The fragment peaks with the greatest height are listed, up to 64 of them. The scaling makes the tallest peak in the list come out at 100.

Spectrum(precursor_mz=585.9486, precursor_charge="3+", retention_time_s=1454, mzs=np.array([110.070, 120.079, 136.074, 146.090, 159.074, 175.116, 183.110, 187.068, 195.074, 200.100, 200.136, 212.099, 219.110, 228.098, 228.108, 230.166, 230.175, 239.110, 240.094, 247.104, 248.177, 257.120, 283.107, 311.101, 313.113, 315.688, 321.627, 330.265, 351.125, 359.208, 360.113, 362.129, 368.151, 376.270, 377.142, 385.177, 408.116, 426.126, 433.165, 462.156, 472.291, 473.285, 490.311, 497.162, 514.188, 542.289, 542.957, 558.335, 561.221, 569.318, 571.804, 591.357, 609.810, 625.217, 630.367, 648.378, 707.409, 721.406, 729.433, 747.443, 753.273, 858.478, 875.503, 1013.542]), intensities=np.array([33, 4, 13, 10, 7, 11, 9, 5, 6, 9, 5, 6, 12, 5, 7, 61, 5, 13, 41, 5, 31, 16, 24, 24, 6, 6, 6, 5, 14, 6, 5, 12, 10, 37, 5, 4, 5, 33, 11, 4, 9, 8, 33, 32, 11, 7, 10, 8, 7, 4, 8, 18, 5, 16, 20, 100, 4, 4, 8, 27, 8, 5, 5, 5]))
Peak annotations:
376.270 → y(1)
490.311 → y(2)
591.357 → y(3)
648.378 → y(4)
747.443 → y(5)
875.503 → y(6)
311.101 → b(2)
426.126 → b(3)
497.162 → b(4)
625.217 → b(5)
753.273 → b(6)
473.285 → y(2)-NH3
630.367 → y(4)-H2O
315.688 → y(4)-H2O++
729.433 → y(5)-H2O
858.478 → y(6)-NH3
247.104 → b(2)-CH4SO
362.129 → b(3)-CH4SO
408.116 → b(3)-H2O
433.165 → b(4)-CH4SO
561.221 → b(5)-CH4SO
283.107 → a(2)
159.074 → GT internal
187.068 → DA internal
200.100 → AQ internal
257.120 → QQ internal
385.177 → QQQ internal
136.074 → immonium Y
230.166 → tag ion
Peptide candidates:
* M[Oxidation]YDAQQQQVGTNK[TMT6plex], 99%
Calculated monoisotopic mass: 1754.8460 Da
Intensity explained: 63%
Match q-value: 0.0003
From protein: Prolow-density lipoprotein receptor-related protein 1 (Lrp1, Q91ZX7)
Organism: Mus musculus
Residues the ladder does not order: M1-Y2

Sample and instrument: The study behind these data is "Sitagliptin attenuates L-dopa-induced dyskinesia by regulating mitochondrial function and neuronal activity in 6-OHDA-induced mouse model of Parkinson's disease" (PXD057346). Sample species: Mus musculus. Sample details: run type: fraction series; material: striatum; mixed conditions: vehicle + L-dopa and sitagliptin + L-dopa; fraction: fraction 01. Enzyme used for proteolysis: trypsin. Recorded with HCD fragmentation (instrument: Orbitrap Exploris 240).